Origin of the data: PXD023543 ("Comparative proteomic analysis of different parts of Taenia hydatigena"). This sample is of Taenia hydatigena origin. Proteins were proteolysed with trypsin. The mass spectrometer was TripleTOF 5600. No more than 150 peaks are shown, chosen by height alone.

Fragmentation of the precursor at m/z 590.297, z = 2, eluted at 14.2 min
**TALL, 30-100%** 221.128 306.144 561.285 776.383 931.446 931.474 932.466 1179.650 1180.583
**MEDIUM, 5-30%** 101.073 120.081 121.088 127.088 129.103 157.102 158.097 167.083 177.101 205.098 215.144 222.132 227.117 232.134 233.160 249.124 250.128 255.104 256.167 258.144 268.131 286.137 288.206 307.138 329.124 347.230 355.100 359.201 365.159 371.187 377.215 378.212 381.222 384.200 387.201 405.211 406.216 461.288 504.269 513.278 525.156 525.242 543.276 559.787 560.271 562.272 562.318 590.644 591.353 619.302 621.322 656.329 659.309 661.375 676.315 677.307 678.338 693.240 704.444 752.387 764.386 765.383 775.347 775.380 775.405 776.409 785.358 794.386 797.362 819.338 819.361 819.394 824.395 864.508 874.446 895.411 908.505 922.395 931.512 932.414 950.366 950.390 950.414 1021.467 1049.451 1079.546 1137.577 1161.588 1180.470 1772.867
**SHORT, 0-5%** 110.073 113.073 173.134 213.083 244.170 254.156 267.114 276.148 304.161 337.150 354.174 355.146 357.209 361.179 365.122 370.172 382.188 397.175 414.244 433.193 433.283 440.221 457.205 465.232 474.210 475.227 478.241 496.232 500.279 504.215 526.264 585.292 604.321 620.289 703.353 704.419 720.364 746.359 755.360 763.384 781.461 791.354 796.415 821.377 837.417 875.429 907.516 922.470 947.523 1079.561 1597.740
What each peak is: y5 (561.285), y6 +D (676.315), y7 +V (775.380), y8 +V (874.446), y9 +G (931.474), b2 +TF (249.124), b3 +G (306.144), b4 +V (405.211), b6 +VD (619.302), y1-H2O (129.103), y2-H2O (258.144), y5-H2O (543.276), b4-H2O (387.201), a2 (221.128), a4 (377.215), internal PST (286.137), internal FGV (304.161), F immonium (120.081), a2 M+1 (222.132), b2 M+1 (250.128)
ID: TFGVVDPSTEK
Match probability: 99%
Chemical formula: C52H82N12O19; Calculated monoisotopic mass: 1178.5819 Da; Matched intensity: 33%; Bonds covered: 5 of 10; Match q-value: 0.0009; Measured neutral mass: 1178.579 Da; Order not fixed by the main ion series: T1-F2, P7-K11